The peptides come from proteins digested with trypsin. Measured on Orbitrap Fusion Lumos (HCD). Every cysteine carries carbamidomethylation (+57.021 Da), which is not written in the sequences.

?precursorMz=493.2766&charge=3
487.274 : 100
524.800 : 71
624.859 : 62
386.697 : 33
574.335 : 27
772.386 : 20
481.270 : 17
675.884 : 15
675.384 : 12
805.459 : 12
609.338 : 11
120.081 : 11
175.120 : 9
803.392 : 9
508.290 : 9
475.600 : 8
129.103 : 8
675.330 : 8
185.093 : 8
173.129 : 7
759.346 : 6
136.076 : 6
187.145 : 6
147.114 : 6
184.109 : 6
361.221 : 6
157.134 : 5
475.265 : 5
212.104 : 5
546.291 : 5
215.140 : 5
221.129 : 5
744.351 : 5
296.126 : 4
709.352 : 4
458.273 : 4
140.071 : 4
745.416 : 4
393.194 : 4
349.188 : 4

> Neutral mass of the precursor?
The value is 1476.808 Da, the product of (m/z − 1.00728) and 3.

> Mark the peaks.
parent-H2O³⁺ at 487.27, y9²⁺ at 524.80, y11²⁺ at 624.86, y10²⁺ at 574.34, y12²⁺ M+1 at 675.88, y12²⁺ at 675.38, y7 at 805.46, y5 at 609.34, imm. F at 120.08, y1 at 175.12, y4 at 508.29, y3 at 361.22, b2-H2O at 212.10

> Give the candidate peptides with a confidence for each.
QTTVSRPVTFVSR
Estimated probability: 99%

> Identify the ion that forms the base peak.
Ion: parent-H2O³⁺. m/z: 487.274. Corresponds to the whole peptide after loss of water.